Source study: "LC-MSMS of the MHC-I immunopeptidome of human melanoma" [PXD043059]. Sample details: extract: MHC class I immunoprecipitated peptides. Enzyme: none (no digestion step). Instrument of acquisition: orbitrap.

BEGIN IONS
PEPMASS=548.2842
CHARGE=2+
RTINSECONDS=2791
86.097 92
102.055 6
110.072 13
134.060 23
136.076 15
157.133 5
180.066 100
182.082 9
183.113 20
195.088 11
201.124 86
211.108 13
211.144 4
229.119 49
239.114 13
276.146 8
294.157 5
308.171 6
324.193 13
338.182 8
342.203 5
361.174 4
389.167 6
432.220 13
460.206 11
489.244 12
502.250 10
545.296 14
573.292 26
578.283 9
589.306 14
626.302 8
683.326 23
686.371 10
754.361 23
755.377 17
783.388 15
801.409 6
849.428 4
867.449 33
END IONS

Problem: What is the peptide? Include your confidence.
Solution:
1) EVLAGHGHLY - very strong

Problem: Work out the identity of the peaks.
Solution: 86.097 Imm-L/I, 102.055 a1, 110.072 Imm-H, 136.076 Imm-Y, 182.082 y1, 195.088 int(GH), 201.124 a2, 211.108 b2-H2O, 229.119 b2, 308.171 int(GHL), 324.193 b3-H2O, 342.203 b3, 389.167 int(GHGH), 432.220 y3, 489.244 y4, 589.306 b6-H2O, 626.302 y5, 683.326 y6, 754.361 y7, 783.388 b8-H2O, 801.409 b8, 867.449 y8

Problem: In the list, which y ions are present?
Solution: y1, y3, y4, y5, y6, y7 and y8.

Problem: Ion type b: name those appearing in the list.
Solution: b2, b3 and b8.